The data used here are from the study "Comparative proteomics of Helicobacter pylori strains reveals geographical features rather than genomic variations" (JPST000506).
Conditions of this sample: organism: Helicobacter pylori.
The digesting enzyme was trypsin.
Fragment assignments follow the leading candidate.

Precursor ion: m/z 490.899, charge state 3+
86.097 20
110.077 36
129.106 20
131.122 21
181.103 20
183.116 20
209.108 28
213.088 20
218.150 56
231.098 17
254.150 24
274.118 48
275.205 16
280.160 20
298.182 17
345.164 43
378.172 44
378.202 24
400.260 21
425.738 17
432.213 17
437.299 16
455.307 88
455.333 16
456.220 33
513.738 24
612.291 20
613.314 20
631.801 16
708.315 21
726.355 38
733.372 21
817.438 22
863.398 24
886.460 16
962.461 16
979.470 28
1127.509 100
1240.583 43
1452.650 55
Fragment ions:
y2 218.150
y5 612.291
y7 863.398
y8++ 513.738
y9 1127.509
y10 1240.583
b2 231.098
b2-H2O 213.088
internal ITY 378.202
Imm-L/I 86.097
Call: ETITYHNPC[+57.0215]HAK (high, 98%)
Calculated mass: 1469.6721 Da
Intensity explained: 30%
Measured neutral mass: 1469.675 Da